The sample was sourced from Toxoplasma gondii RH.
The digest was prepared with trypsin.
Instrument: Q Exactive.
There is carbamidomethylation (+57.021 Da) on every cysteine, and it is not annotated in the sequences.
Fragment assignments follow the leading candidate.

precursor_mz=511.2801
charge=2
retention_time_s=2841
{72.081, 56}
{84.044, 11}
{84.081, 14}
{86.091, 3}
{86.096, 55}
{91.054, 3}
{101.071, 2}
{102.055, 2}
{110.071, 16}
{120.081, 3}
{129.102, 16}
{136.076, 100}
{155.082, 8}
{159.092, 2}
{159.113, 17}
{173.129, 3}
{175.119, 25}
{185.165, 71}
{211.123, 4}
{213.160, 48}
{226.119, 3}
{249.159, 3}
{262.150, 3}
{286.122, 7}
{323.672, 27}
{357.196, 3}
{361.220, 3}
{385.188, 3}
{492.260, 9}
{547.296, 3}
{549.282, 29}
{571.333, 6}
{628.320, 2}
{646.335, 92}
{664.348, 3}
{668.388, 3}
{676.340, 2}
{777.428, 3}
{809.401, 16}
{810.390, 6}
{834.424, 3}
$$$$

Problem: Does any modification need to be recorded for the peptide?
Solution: Nope.

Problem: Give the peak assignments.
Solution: 175.119 is y1 +R, 262.150 is y2 +S, 361.220 is y3 +V, 492.260 is y4 +M, 549.282 is y5 +G, 646.335 is y6 +P, 323.672 is y6(2+), 809.401 is y7 +Y, 213.160 is b2 +VL, 628.320 is y6-H2O, 185.165 is a2, 155.082 is internal-PG, 286.122 is internal-PGM, 385.188 is internal-PGMV, 72.081 is imm(V), 86.096 is imm(L/I), 136.076 is imm(Y)

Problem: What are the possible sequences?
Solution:
- VLYPGMVSR - very strong

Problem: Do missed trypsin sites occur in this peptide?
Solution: None present.